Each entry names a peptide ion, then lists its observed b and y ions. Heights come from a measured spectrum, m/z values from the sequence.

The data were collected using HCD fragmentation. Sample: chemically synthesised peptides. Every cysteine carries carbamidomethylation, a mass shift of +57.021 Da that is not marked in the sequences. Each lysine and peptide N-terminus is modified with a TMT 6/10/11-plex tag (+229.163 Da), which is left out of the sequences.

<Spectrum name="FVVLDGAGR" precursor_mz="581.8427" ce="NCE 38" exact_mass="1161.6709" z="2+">
<masses>175.12 232.14 303.18 360.20 377.24 475.23 476.31 575.38 588.31 687.38 688.46 786.45 803.49 860.51 931.55 988.57</masses>
<heights>13.0 2.0 1.0 100.0 23.0 4.0 21.0 24.0 6.0 9.0 7.0 13.0 32.0 8.0 4.0 4.0</heights>
<ion>"y_1" "y_2" "y_3" "y_4" "b_1" "y_5" "b_2" "b_3" "y_6" "y_7" "b_4" "y_8" "b_5" "b_6" "b_7" "b_8"</ion>
</Spectrum>

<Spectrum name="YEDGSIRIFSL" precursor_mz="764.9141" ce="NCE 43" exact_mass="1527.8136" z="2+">
<masses>132.10 219.13 366.20 393.23 504.28 522.28 525.77 582.32 635.39 637.30 655.85 694.32 699.37 748.47 781.36 835.50 892.53 894.44 1007.55 1136.59</masses>
<heights>15.0 38.0 3.0 53.0 1.0 40.0 39.0 5.0 12.0 81.0 5.0 35.0 8.0 6.0 100.0 2.0 83.0 25.0 15.0 10.0</heights>
<ion>"y_1" "y_2" "y_3" "b_1" "y_9(2+)" "b_2" "b_7(2+)" "b_8(2+)" "y_5" "b_3" "b_9(2+)" "b_4" "b_10(2+)" "y_6" "b_5" "y_7" "y_8" "b_6" "y_9" "y_10"</ion>
</Spectrum>

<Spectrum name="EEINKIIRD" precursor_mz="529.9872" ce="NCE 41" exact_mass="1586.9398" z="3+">
<masses>290.15 359.21 403.23 437.29 488.26 494.31 516.31 536.82 550.85 593.37 601.34 615.37 649.91 987.61 1072.64 1229.74</masses>
<heights>7.0 16.0 7.0 3.0 45.0 5.0 8.0 100.0 13.0 37.0 20.0 13.0 20.0 3.0 3.0 1.0</heights>
<ion>"y_2" "b_1" "y_3" "y_5(2+)" "b_2" "y_6(2+)" "y_4" "b_5(2+)" "y_7(2+)" "b_6(2+)" "b_3" "y_8(2+)" "b_7(2+)" "y_6" "b_5" "y_8"</ion>
</Spectrum>

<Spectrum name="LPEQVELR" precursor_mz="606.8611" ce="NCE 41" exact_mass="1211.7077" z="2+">
<masses>175.12 288.20 343.25 417.25 435.74 440.31 516.31 569.35 644.37 697.41 773.42 796.48 870.47 925.52</masses>
<heights>73.0 90.0 86.0 7.0 2.0 3.0 6.0 32.0 25.0 50.0 8.0 17.0 100.0 18.0</heights>
<ion>"y_1" "y_2" "b_1" "y_3" "y_7(2+)" "b_2" "y_4" "b_3" "y_5" "b_4" "y_6" "b_5" "y_7" "b_6"</ion>
</Spectrum>

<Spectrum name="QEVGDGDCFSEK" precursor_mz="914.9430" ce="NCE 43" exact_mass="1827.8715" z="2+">
<masses>358.23 376.28 487.27 505.32 586.34 592.35 643.36 739.42 758.39 815.41 899.45 930.44 1014.48 1071.50 1090.47 1186.52 1243.55</masses>
<heights>81.0 48.0 100.0 16.0 19.0 20.0 7.0 7.0 28.0 3.0 11.0 14.0 1.0 8.0 3.0 2.0 3.0</heights>
<ion>"b_1" "y_1" "b_2" "y_2" "b_3" "y_3" "b_4" "y_4" "b_5" "b_6" "y_5" "b_7" "y_6" "y_7" "b_8" "y_8" "y_9"</ion>
</Spectrum>

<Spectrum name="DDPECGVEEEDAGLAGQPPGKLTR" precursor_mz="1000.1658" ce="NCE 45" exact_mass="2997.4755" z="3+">
<masses>175.12 276.17 345.20 389.25 450.80 460.22 499.32 557.28 686.32 746.51 803.53 846.35 900.58 903.37 997.64 1002.44 1125.69 1131.48 1182.72 1253.75 1260.53 1366.84 1389.57 1423.86 1494.90 1504.59</masses>
<heights>9.0 2.0 25.0 4.0 3.0 100.0 10.0 10.0 24.0 1.0 3.0 15.0 12.0 43.0 31.0 18.0 2.0 10.0 10.0 8.0 3.0 1.0 1.0 3.0 3.0 2.0</heights>
<ion>"y_1" "y_2" "b_1" "y_3" "y_6(2+)" "b_2" "y_7(2+)" "b_3" "b_4" "y_4" "y_5" "b_5" "y_6" "b_6" "y_7" "b_7" "y_8" "b_8" "y_9" "y_10" "b_9" "y_11" "b_10" "y_12" "y_13" "b_11"</ion>
</Spectrum>

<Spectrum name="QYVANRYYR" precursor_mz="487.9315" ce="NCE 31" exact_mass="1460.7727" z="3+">
<masses>175.12 329.18 338.18 358.23 471.25 481.27 501.25 521.29 552.78 562.81 620.36 644.34 691.40</masses>
<heights>62.0 4.0 8.0 48.0 5.0 30.0 26.0 100.0 19.0 14.0 40.0 33.0 16.0</heights>
<ion>"y_1" "y_4(2+)" "y_2" "b_1" "y_7(2+)" "b_6(2+)" "y_3" "b_2" "y_8(2+)" "b_7(2+)" "b_3" "b_8(2+)" "b_4"</ion>
</Spectrum>

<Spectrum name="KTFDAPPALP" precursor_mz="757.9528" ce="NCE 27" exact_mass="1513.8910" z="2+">
<masses>116.07 229.15 494.30 511.31 559.83 565.33 608.36 643.88 700.42 950.57 1021.61 1286.75 1399.83</masses>
<heights>4.0 3.0 8.0 4.0 12.0 2.0 2.0 55.0 100.0 5.0 9.0 2.0 1.0</heights>
<ion>"y_1" "y_2" "y_5" "b_5(2+)" "b_6(2+)" "y_6" "b_7(2+)" "b_8(2+)" "b_9(2+)" "b_4" "b_5" "b_8" "b_9"</ion>
</Spectrum>

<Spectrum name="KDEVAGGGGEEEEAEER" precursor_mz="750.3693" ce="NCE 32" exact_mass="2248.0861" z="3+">
<masses>175.12 294.22 304.16 351.73 416.25 433.20 465.79 501.31 504.24 529.82 558.33 586.84 587.43 615.35 633.28 679.87 702.46 744.39 762.33 808.91 831.50 873.43 891.37 908.95 930.57 973.47 1001.60 1020.41 1037.99 1058.62 1077.43 1134.45 1191.48 1229.69 1248.50 1319.53 1358.73 1418.60 1547.65 1662.67</masses>
<heights>39.0 5.0 43.0 89.0 100.0 4.0 35.0 26.0 27.0 14.0 14.0 15.0 3.0 15.0 17.0 29.0 12.0 31.0 17.0 21.0 11.0 15.0 18.0 6.0 6.0 5.0 6.0 4.0 8.0 2.0 7.0 10.0 15.0 2.0 30.0 33.0 3.0 11.0 14.0 4.0</heights>
<ion>"y_1" "b_1(2+)" "y_2" "b_2(2+)" "b_3(2+)" "y_3" "b_4(2+)" "b_5(2+)" "y_4" "b_6(2+)" "b_7(2+)" "b_8(2+)" "b_1" "b_9(2+)" "y_5" "b_10(2+)" "b_2" "b_11(2+)" "y_6" "b_12(2+)" "b_3" "b_13(2+)" "y_7" "b_14(2+)" "b_4" "b_15(2+)" "b_5" "y_8" "b_16(2+)" "b_6" "y_9" "y_10" "y_11" "b_9" "y_12" "y_13" "b_10" "y_14" "y_15" "y_16"</ion>
</Spectrum>

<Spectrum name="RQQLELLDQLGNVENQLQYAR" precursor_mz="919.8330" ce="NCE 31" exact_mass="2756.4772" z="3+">
<masses>175.12 246.16 321.70 378.24 386.27 409.22 442.76 499.30 537.28 555.85 613.36 642.39 650.36 677.39 702.87 733.93 755.47 762.44 778.42 819.46 869.00 884.52 892.46 933.52 990.54 997.60 1021.51 1054.57 1110.68 1111.11 1120.57 1122.58 1175.14 1225.71 1234.62 1256.67 1291.64 1292.19 1353.77 1404.72 1466.85 1523.87 1532.78 1647.81</masses>
<heights>9.0 6.0 1.0 2.0 2.0 12.0 16.0 13.0 12.0 16.0 100.0 1.0 10.0 65.0 1.0 36.0 2.0 19.0 6.0 34.0 20.0 7.0 20.0 12.0 5.0 6.0 39.0 7.0 6.0 4.0 12.0 3.0 5.0 12.0 11.0 2.0 43.0 1.0 6.0 9.0 3.0 2.0 10.0 3.0</heights>
<ion>"y_1" "y_2" "b_3(2+)" "b_4(2+)" "b_1" "y_3" "b_5(2+)" "b_6(2+)" "y_4" "b_7(2+)" "b_8(2+)" "b_3" "y_5" "b_9(2+)" "y_12(2+)" "b_10(2+)" "b_4" "b_11(2+)" "y_6" "b_12(2+)" "b_13(2+)" "b_5" "y_7" "b_14(2+)" "b_15(2+)" "b_6" "y_8" "b_16(2+)" "b_7" "b_17(2+)" "y_9" "y_19(2+)" "b_18(2+)" "b_8" "y_10" "b_19(2+)" "y_11" "b_20(2+)" "b_9" "y_12" "b_10" "b_11" "y_13" "y_14"</ion>
</Spectrum>

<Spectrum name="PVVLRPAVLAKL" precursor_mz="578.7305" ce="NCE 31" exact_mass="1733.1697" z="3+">
<masses>397.78 560.40 673.48 940.64</masses>
<heights>100.0 33.3 16.7 33.3</heights>
<ion>"b_5(2+)" "y_3" "y_4" "y_7"</ion>
</Spectrum>

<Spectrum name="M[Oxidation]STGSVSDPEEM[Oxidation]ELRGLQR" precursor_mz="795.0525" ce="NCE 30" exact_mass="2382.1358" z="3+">
<masses>175.12 371.74 377.21 464.24 473.28 509.78 565.29 574.30 687.35 709.34 788.38 808.41 895.44 909.94 960.46 1003.98 1010.47 1105.02 1236.56</masses>
<heights>10.0 6.0 3.0 1.0 4.0 4.0 2.0 6.0 100.0 3.0 2.0 2.0 2.0 3.0 4.0 4.0 42.0 3.0 1.0</heights>
<ion>"y_1" "y_6(2+)" "b_1" "b_2" "y_4" "y_8(2+)" "b_3" "y_9(2+)" "y_11(2+)" "b_5" "y_13(2+)" "b_6" "b_7" "y_16(2+)" "y_17(2+)" "y_18(2+)" "b_8" "b_18(2+)" "b_10"</ion>
</Spectrum>